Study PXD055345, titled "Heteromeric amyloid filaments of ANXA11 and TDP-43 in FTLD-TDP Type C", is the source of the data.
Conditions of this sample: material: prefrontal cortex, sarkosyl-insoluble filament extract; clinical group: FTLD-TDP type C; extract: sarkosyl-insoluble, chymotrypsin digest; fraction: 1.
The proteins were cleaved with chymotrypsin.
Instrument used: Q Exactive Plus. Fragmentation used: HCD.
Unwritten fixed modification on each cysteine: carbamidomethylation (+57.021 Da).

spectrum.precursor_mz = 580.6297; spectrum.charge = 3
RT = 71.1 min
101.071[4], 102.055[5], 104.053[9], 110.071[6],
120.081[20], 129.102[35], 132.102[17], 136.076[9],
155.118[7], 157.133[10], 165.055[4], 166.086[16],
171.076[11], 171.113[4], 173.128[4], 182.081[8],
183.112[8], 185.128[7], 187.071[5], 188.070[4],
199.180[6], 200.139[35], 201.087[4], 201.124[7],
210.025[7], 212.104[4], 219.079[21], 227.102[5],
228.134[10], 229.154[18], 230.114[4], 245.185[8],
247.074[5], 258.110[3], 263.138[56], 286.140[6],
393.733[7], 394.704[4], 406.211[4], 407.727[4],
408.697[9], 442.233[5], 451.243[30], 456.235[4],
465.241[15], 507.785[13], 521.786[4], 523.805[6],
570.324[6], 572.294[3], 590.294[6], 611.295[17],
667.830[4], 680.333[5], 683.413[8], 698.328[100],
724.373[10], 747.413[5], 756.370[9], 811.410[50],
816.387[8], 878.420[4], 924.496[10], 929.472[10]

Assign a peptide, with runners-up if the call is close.
DMKKSPEIISGRMTF (very high)

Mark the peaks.
698.328 y6 | 811.410 y7 | 219.079 a2 | 120.081 Imm-F | 611.295 y5 | 166.086 y1 | 465.241 b8^2 | 924.496 y8 | 929.472 b8 | 104.053 Imm-M | 408.697 b7^2 | 816.387 b7 | 183.112 internal IS-H2O | 201.124 internal IS | 590.294 b5 | 747.413 y13^2 | 102.055 Imm-E | 227.102 internal PE | 247.074 b2 | 173.128 internal IS-CO | 456.235 b8-H2O^2 | 406.211 y7^2 | 521.786 b9^2

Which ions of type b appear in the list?
b2, b5, b7, b8 and b9.

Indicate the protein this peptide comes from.
Mitochondrial pyruvate carrier 1 (MPC1, Q9Y5U8), residues 43 to 57.